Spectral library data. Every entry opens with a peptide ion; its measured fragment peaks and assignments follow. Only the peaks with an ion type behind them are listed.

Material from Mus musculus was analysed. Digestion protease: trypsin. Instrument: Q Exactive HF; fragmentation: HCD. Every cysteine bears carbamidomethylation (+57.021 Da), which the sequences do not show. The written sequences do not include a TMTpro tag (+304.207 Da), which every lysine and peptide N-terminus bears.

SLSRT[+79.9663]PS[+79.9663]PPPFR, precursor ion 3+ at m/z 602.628
613.346|100% y5
416.254|67% b5-H3PO4²⁺
779.420|36% y7-H3PO4
175.119|30% y1
374.735|16% b4²⁺
516.293|15% y4
548.280|14% b7-H3PO4²⁺
499.267|12% y4-NH3
392.247|10% b1
419.240|9% y3
592.363|9% b3
464.781|8% b6-H3PO4²⁺
505.330|8% b2
596.319|8% y5-NH3
465.242|6% b5²⁺
402.214|6% y3-NH3
305.214|6% tag ion
120.081|6% Imm-F
158.092|6% y1-NH3
Certainty: 0.99

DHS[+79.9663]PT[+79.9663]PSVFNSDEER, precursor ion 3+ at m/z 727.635
420.242|100% b1
1179.530|73% y10
175.119|70% y1
304.162|63% y2
433.205|62% y3
896.376|60% y7
626.323|59% b3-H3PO4
313.665|48% b3-H3PO4²⁺
557.301|40% b2
452.698|39% b5-H3PO4²⁺
749.307|29% y6
995.445|25% y8
1082.476|22% y9
279.154|22% b2²⁺
362.653|21% b3²⁺
167.082|19% int PS-H2O
1161.519|19% y10-H2O
529.306|18% a2
362.191|18% b4-H3PO4²⁺
635.264|17% y5
158.093|14% y1-NH3
185.092|13% int PS
120.081|12% Imm-F
Certainty: 0.99

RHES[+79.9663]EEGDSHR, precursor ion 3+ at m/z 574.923
399.210|100% y3
175.119|88% y1
542.263|49% p-H3PO4³⁺
613.790|25% b8-H3PO4²⁺
571.258|16% y5
225.098|15% int SH
898.365|15% y8-H3PO4
398.723|14% b4-H3PO4²⁺
158.092|14% y1-NH3
461.316|12% b1
291.178|11% b2-NH3²⁺
700.302|10% y6
364.212|9% b3²⁺
312.178|9% y2
1164.466|9% y10-H3PO4
267.109|8% int HE
231.161|8% b1²⁺
157.108|7% y1-H2O
382.184|6% y3-NH3
299.691|6% b2²⁺
Certainty: 0.99

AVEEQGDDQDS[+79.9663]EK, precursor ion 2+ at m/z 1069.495
376.252|100% b1
305.215|50% tag ion
451.320|49% y1
475.320|49% b2
604.363|48% b3
348.257|36% a1
649.385|31% y3-H3PO4
733.406|29% b4
1148.540|22% b8
580.363|18% y2
764.411|17% y4-H3PO4
861.465|17% b5
1033.513|16% b7
1007.497|15% y6-H3PO4
1179.547|12% y8-H3PO4
1391.625|9% b10
447.326|9% a2
892.471|8% y5-H3PO4
576.368|8% a3
562.352|8% y2-H2O
1020.504|6% p-H3PO4²⁺
705.412|6% a4
833.470|5% a5
1276.602|5% b9
Certainty: 0.99

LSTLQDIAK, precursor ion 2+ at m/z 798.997
451.320|100% y1
962.548|96% b6
418.299|95% b1
522.357|71% y2
305.214|63% tag ion
390.304|53% a1
635.442|45% y3
606.379|41% b3
505.331|34% b2
588.368|27% b3-H2O
719.462|25% b4
1075.633|23% b7
847.522|21% b5
750.469|20% y4
1146.671|17% b8
878.526|13% y5
691.469|12% a4
701.452|10% b4-H2O
1179.688|10% y8
578.383|9% a3
357.177|9% int LQD
487.320|7% b2-H2O
861.500|7% y5-NH3
Certainty: 0.99

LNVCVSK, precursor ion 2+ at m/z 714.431
532.342|100% b2
305.214|79% tag ion
538.352|78% y2
418.299|78% b1
451.320|67% y1
791.434|57% b4
390.304|54% a1
631.410|49% b3
797.444|45% y4
603.415|26% a3
637.421|25% y3
890.500|24% b5
1010.551|19% y6
763.446|16% a4
896.511|15% y5
504.346|12% a2
862.507|9% a5
977.530|9% b6
Certainty: 0.99